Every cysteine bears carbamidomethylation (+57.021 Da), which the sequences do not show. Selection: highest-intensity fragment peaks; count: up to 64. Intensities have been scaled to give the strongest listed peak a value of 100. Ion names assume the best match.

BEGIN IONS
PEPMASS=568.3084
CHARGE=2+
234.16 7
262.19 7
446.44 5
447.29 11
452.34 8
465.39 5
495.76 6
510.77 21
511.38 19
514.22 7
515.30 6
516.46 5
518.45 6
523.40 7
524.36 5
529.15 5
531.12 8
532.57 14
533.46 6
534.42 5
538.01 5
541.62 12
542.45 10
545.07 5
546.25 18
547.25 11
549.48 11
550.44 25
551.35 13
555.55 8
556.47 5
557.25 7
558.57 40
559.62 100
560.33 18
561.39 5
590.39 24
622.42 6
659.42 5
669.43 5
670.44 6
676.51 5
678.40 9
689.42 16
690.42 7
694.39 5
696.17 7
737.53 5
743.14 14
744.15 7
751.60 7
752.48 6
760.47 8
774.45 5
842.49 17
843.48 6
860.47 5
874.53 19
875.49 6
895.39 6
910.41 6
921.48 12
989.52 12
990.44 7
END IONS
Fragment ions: 262.19 -> b2; 446.44 -> y4; 447.29 -> b4; 511.38 -> y10(2+); 546.25 -> b5; 559.62 -> p-H2O(2+); 590.39 -> y6; 689.42 -> y7; 760.47 -> y8; 874.53 -> y9; 875.49 -> y9+i; 989.52 -> b10; 990.44 -> b10+i
ID: NFNAVGSLVSK (0.99)
Precursor mass error: -0.9 ppm | Cleavages seen: 7 of 10 | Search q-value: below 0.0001 | Precursor neutral mass: 1134.602 Da | Order not shown by the fragments: G6-S7, L8-S10

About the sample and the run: The sample is from Magallana gigas. Experimental condition: material: gill mitochondria; extract: phosphoprotein-enriched mitochondrial proteins. Digestion enzyme: trypsin. Fragment masses are of low resolution, good to about 0.5 m/z.